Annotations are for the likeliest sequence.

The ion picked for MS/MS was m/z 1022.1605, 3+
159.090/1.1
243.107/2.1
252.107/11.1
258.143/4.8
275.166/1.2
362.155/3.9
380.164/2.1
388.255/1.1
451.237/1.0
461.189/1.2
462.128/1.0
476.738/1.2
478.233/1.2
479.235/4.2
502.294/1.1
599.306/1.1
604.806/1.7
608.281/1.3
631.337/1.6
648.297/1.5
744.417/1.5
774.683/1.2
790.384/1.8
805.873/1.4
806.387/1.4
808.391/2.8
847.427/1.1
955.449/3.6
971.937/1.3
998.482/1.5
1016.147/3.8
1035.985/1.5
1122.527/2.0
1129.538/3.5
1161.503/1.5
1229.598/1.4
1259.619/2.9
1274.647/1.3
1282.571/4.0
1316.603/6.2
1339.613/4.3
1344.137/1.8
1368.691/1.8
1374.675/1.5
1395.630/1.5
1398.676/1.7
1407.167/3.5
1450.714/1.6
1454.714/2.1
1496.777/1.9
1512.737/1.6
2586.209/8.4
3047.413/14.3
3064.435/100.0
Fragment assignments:
275.166  y2 +QK
388.255  y3 +L
502.294  y4 +N
631.337  y5 +E
744.417  y6 +I
847.427  y7 +C
1259.619  y10 +HQF
805.873  y13^2+ +MYG
2586.209  y22
1407.167  y24^2+ +QV
252.107  b2 +HN
380.164  b3 +Q
479.235  b4 +V
608.281  b5 +E
808.391  b7 +SI
955.449  b8 +F
478.233  b8^2+
1454.714  b13
971.937  b17^2+
1035.985  b18^2+ +Q
1395.630  b24^2+
258.143  y2-NH3
1398.676  y24-NH3^2+
362.155  b3-H2O
790.384  b7-H2O
604.806  b11-H2O^2+
451.237  a4
1016.147  prec-H2O^3+
3064.435  prec
Plausible peptides:
* HNQVESIFLSAIDMYGHQFCIENLQK, 0.99
Mods: none | Elemental formula: C136H206N36O41S2 | Mass error: +0.5 ppm | From protein: Acetyl-CoA carboxylase 1 (ACACA, Q13085) | Protein positions: 1097-1122 | Neutral mass: 3063.460 Da | Stretches of unproven order: H1-N2, S6-I7, L9-D13, M14-G16, Q25-K26

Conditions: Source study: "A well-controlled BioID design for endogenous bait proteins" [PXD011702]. The sample is from Homo sapiens. The study develops a BioID proximity-labelling design for endogenous p53 in which a T2A-BirA* module is knocked into the TP53 locus and a base editor converts T2A cleavage into a p53-BirA* fusion, giving isogenic control and bait populations. Endogenous-design samples are compared with forced overexpression of p53-BirA* and parental controls by label-free quantification after doxorubicin treatment, in biological triplicate. Conditions of this sample: strain: HCT116; material: cells; treatment: doxorubicin and biotin; dose: doxorubicin 1 µM; biotin 50 µM; time: 24 h; medium: McCoy's 5A with dialyzed FBS; extract: streptavidin enrichment of biotinylated proteins. The digesting enzyme was trypsin. Measured on Q Exactive. Processing: isotope clusters collapsed and converted to charge 1; other peaks left as measured.